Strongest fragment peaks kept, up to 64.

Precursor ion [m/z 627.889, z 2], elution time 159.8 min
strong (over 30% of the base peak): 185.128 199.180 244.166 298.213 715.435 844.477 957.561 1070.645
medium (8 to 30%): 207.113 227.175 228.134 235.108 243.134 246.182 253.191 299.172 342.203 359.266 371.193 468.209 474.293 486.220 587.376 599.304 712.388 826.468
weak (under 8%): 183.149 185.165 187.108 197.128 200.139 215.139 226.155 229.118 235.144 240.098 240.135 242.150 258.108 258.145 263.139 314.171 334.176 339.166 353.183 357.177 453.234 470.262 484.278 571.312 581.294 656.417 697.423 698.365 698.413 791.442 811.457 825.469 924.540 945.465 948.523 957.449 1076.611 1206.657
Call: ALLLEQLDLVK
ID confidence: confident, 99%
Alternative assignments: none
Modifications: none | Formula: C58H103N13O17 | Calculated monoisotopic mass: 1253.7595 Da | Explained intensity: 70% | Cleavages seen: 8 of 10 | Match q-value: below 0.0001 | Protein match: Peptidase, M16 family (CT1548, Q8KC77) | Protein's organism: Chlorobaculum tepidum
Peaks accounted for:
246.182	y2
359.266	y3
474.293	y4
587.376	y5
715.435	y6
844.477	y7
957.561	y8
1070.645	y9
185.128	b2
298.213	b3
697.423	y6-18
698.413	y6-17
826.468	y7-18
199.180	int(LL-28)
215.139	int(LE-28)
227.175	int(LL)
229.118	int(LD)
240.098	int(EQ-18)
242.150	int(QL)
243.134	int(LE)
258.108	int(EQ)
342.203	int(LDL)
353.183	int(LEQ-18)
357.177	int(QLD)
371.193	int(LEQ)
470.262	int(QLDL)
484.278	int(LLEQ)
486.220	int(EQLD)

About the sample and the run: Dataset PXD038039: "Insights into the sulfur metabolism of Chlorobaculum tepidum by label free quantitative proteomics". Organism(s): Chlorobaculum tepidum TLS. Sample conditions: material: whole cell lysate; time: 20 hours post incubation. The digestion used trypsin. The experiment used HCD for fragmentation.